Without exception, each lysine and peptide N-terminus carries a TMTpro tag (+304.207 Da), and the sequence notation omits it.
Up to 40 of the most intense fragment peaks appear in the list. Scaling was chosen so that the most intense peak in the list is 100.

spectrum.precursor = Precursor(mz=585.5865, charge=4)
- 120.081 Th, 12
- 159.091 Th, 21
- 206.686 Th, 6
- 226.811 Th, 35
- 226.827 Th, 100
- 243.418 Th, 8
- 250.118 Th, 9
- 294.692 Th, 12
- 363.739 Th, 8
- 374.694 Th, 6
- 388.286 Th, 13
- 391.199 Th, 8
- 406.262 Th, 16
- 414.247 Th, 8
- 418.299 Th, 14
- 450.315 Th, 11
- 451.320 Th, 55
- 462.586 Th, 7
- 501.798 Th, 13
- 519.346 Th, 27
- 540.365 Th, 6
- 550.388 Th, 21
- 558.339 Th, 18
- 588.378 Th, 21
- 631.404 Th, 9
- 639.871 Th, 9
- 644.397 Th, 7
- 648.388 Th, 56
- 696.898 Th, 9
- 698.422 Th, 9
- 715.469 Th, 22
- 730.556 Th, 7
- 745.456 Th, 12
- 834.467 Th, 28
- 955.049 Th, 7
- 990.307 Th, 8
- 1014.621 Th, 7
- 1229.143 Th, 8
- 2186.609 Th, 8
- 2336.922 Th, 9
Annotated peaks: 648.388 is b3, 451.320 is y1, 834.467 is b4, 519.346 is b2, 159.091 is imm. W, 588.378 is y2, 558.339 is y7^2, 406.262 is b1, 501.798 is y6^2, 294.692 is y2^2, 639.871 is y8^2, 696.898 is y9^2, 391.199 is internal-LNY
Leading candidate: TIEWLNYIATELHK, probability 80%; TLEWLNYIATELHK, probability 20%
Measured neutral mass: 2338.317 Da

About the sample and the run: Peptides were generated by digestion with trypsin. Note that the instrument was Orbitrap Fusion Lumos.